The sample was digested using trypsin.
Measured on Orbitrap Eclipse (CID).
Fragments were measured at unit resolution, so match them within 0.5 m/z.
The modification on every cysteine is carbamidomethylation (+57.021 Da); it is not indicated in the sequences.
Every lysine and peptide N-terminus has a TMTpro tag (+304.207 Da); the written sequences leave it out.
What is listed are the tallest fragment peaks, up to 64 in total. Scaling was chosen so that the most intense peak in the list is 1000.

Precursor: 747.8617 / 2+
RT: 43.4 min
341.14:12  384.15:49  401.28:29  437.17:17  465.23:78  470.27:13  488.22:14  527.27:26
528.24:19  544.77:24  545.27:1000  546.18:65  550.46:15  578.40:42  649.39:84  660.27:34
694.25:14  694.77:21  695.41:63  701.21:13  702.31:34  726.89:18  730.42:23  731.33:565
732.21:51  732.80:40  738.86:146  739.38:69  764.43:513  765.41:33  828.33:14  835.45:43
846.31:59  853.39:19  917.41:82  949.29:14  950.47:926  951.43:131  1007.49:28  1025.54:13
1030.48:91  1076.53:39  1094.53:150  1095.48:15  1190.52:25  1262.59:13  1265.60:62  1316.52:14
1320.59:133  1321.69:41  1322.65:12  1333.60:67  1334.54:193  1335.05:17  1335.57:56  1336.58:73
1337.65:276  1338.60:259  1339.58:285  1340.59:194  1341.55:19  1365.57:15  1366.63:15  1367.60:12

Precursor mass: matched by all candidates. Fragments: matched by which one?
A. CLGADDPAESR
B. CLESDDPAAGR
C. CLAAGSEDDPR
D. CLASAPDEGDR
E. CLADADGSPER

E, that is, CLADADGSPER.

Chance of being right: 0.99
Fragment ions: y3-NH3 at 384.15, y3 at 401.28, b1 at 465.23, y4 at 488.22, y5-H2O at 527.27, y5 at 545.27, y5 isotope at 546.18, b2 at 578.40, b3 at 649.39, y6 at 660.27, y7 at 731.33, y7 isotope at 732.21, precursor-H2O 2+ at 738.86, b4 at 764.43, b4 isotope at 765.41, b5 at 835.45, y8 at 846.31, y9 at 917.41, b6 at 950.47, b6 isotope at 951.43, b7 at 1007.49, y10 at 1030.48, b8-H2O at 1076.53, b8 at 1094.53, b8 isotope at 1095.48, b10 at 1320.59, b10 isotope at 1321.69